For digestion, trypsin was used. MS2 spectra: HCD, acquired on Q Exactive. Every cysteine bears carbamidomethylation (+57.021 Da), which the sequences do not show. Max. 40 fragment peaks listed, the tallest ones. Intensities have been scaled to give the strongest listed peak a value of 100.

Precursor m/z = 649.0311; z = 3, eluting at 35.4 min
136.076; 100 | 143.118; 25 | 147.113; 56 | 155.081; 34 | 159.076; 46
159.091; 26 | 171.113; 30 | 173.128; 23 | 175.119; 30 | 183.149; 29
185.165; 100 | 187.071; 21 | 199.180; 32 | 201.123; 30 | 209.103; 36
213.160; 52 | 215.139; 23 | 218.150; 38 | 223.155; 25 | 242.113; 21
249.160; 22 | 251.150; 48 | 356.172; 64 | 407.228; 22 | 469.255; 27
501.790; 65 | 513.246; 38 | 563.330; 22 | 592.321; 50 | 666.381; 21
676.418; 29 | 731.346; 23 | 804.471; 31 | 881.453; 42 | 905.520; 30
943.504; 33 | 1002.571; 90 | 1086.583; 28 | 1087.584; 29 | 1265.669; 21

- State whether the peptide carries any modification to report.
  No modifications to list.

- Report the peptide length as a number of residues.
  Residue count: 16.

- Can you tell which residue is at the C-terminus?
  K (lysine).

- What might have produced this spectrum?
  {"VLFAHLFDPTQLRPYK": "confident"}

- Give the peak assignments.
  136.076 Y immonium; 147.113 y1; 185.165 a2; 209.103 AH internal; 213.160 b2; 223.155 HL-CO internal; 251.150 HL internal; 356.172 FAH internal; 407.228 y3; 469.255 LFAH internal; 501.790 y8^2+; 513.246 HLFD internal; 563.330 y4; 676.418 y5; 804.471 y6; 905.520 y7; 943.504 b8; 1002.571 y8

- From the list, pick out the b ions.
  b2 and b8.

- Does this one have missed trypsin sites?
  It has none.

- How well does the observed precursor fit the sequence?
  With a calculated m/z of 649.0280, the error comes to +4.8 ppm.